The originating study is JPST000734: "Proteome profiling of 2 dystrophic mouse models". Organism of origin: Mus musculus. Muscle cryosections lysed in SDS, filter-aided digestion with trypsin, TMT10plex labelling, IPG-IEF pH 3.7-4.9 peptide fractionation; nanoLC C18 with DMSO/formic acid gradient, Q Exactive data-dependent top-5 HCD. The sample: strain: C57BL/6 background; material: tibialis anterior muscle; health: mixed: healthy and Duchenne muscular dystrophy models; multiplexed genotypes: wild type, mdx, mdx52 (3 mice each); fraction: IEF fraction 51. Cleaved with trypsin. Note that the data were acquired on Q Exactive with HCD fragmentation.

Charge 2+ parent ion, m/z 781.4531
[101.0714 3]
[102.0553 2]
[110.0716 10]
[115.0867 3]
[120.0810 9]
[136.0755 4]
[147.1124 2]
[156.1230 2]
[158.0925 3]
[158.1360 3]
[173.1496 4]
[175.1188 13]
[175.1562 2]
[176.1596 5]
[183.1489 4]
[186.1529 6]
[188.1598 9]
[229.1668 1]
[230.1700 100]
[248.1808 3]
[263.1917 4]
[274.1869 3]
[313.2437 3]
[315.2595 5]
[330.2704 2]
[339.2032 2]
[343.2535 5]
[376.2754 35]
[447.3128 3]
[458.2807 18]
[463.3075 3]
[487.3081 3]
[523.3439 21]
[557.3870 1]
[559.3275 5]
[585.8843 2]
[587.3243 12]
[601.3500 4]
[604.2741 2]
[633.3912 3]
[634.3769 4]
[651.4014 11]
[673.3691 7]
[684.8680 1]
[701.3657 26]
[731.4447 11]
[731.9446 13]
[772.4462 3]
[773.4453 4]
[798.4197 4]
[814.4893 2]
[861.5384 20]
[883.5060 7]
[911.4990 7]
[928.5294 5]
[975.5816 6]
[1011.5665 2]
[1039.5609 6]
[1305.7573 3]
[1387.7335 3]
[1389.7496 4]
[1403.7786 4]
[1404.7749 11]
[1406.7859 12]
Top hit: [TMT6plex]-K[Succinyl]ENPLQFK[TMT6plex] - highly likely, 90%
Modifications: a TMT 6/10/11-plex tag on the N-terminus, succinylation on K1 and a TMT 6/10/11-plex tag on K8 | Formula: C66[13C]8H118N14[15N]2O20 | Theoretical neutral mass: 1560.8917 Da | Precursor mass error: -0.1 ppm | Intensity explained: 63% | Bonds covered: 7 of 7 | Organism: Mus musculus | Observed mass: 1560.892 Da | Stretches of unproven order: none
What each peak is: Imm-Q at 101.0714; Imm-E at 102.0553; Imm-F at 120.0810; tag ion at 230.1700; internal PLQ at 339.2032; y1 at 376.2754; b1 at 458.2807; y2 at 523.3439; a2 at 559.3275; b2 at 587.3243; y3-H2O at 633.3912; y3-NH3 at 634.3769; y3 at 651.4014; a3 at 673.3691; b3 at 701.3657; precursor-H2O++ at 772.4462; b4 at 798.4197; y5 at 861.5384; a5 at 883.5060; b5 at 911.4990; y6 at 975.5816; a6 at 1011.5665; b6 at 1039.5609